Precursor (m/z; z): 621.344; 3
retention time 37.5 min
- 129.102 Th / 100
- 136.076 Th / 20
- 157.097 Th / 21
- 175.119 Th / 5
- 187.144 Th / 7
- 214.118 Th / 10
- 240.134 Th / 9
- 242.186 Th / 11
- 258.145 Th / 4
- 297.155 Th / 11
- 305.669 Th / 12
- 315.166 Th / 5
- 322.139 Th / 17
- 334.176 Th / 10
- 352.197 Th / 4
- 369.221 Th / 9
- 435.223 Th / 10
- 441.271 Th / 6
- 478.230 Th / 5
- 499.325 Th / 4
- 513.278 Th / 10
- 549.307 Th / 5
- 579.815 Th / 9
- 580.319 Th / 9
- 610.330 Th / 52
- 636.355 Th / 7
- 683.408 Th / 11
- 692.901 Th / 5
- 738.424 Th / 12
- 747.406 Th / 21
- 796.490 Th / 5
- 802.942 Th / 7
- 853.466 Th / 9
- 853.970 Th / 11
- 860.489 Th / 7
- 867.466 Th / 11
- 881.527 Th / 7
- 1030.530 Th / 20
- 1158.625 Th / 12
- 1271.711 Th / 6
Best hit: [Carbamyl]-ITGYIIKYEKPGSPPR (prob. 99%)
Mods: carbamylation on the N-terminus | Elemental formula: C86H136N22O24 | Bond coverage: 13 of 15 | Source protein: Fibronectin (FN1, P02751) | Protein's organism: Homo sapiens | Measured neutral mass: 1861.010 Da | Order not fixed by the main ion series: G12-S13
Fragment annotation:
129.102,a(1)
136.076,immonium Y
157.097,b(1)
175.119,y(1)
240.134,b(2)-H2O
242.186,internal IK
258.145,b(2)
297.155,b(3)-H2O
305.669,y(6)^2
315.166,b(3)
322.139,internal TGY
334.176,internal GYI
352.197,y(3)-NH3
369.221,y(3)
435.223,internal TGYI
478.230,b(4)
513.278,y(5)
549.307,internal KYEK
579.815,y(10)^2
580.319,y(10)^2+i
610.330,y(6)
636.355,y(11)^2
692.901,y(12)^2
738.424,y(7)
747.406,b(13)^2
802.942,y(14)^2
853.466,y(15)^2
853.970,y(15)^2+i
867.466,y(8)
1030.530,y(9)
1158.625,y(10)
1271.711,y(11)

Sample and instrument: Material from Homo sapiens was analysed. Experimental condition: material: lung tissue; clinical group: lung squamous cell carcinoma tumor; method: label-free LC-MS/MS, Q Exactive, basic reversed-phase fractionation; fraction: bRPLC fraction 08. Digestion enzyme: trypsin. Which fragmentation method? HCD.